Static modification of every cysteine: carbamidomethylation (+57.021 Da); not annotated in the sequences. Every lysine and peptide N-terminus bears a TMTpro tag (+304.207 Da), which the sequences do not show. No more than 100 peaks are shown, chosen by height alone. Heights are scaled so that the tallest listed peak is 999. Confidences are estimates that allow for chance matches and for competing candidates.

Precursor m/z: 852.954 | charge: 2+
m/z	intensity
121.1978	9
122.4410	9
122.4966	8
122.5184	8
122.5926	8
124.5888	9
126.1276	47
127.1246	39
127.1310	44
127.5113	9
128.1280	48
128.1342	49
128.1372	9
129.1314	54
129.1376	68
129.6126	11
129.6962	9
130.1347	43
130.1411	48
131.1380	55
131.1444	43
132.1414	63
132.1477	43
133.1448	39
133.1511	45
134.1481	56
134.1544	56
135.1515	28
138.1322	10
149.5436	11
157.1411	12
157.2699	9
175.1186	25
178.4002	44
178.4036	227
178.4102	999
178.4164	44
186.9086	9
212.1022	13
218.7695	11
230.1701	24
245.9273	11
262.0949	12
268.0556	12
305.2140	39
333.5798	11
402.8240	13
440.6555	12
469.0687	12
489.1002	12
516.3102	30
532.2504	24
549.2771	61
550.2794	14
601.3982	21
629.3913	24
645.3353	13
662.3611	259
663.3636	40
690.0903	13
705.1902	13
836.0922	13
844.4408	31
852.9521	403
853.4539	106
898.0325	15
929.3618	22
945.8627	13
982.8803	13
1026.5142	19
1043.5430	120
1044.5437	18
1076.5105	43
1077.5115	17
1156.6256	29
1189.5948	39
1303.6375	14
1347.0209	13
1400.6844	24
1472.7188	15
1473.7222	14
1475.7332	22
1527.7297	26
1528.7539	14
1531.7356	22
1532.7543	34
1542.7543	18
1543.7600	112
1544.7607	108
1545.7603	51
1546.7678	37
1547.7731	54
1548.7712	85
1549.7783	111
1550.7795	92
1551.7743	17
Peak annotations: tag reporter 126.13 | tag reporter 127.12 | tag reporter 127.13 | tag reporter 128.13 | tag reporter 128.13 | tag reporter 128.14 | tag reporter 129.13 | tag reporter 129.14 | tag reporter 130.13 | tag reporter 130.14 | tag reporter 131.14 | tag reporter 131.14 | tag reporter 132.14 | tag reporter 132.15 | tag reporter 133.14 | tag reporter 133.15 | tag reporter 134.15 | tag reporter 134.15 | tag reporter 135.15 | y_1 175.12 | tag ion 305.21 | b_2 516.31 | y_4-17 532.25 | y_4 549.28 | y_4 13C 550.28 | a_3 601.40 | b_3 629.39 | y_5-17 645.34 | y_5 662.36 | y_5 13C 663.36 | precursor-17^2+ 844.44 | precursor^2+ 852.95 | precursor^2+ 13C 853.45 | b_8-17 1026.51 | b_8 1043.54 | b_8 13C 1044.54 | y_10 1076.51 | y_10 13C 1077.51 | b_9 1156.63 | y_11 1189.59 | y_12 1303.64
Putative peptide: PNLGNGADLPNYR (prob. 99%)
Chemical formula: C68[13C]7H118N20[15N]2O23
Monoisotopic mass: 1703.8916 Da
Intensity explained: 47%
Cleavages seen: 6 of 12
Protein: Nuclear migration protein nudC (NUDC, Q9Y266)
Taxon: Homo sapiens
Precursor neutral mass: 1703.893 Da
Residues the ladder does not order: G4-D8, P10-Y12

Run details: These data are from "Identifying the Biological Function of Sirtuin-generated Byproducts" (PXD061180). Organism(s): Homo sapiens. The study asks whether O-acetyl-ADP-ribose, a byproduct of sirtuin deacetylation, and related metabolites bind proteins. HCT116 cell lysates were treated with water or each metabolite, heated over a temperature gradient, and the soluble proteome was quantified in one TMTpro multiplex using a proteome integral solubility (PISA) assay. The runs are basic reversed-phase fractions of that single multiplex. Sample conditions: strain: HCT116; material: cell lysate; extract: soluble fraction after 48-58 °C heat gradient; multiplexed treatments: water control, O-acetyl-ADP-ribose, ADP-ribose, nicotinamide, NAD, AMP (1 mM each). For digestion, trypsin was used. Measured on Orbitrap Fusion Lumos (HCD).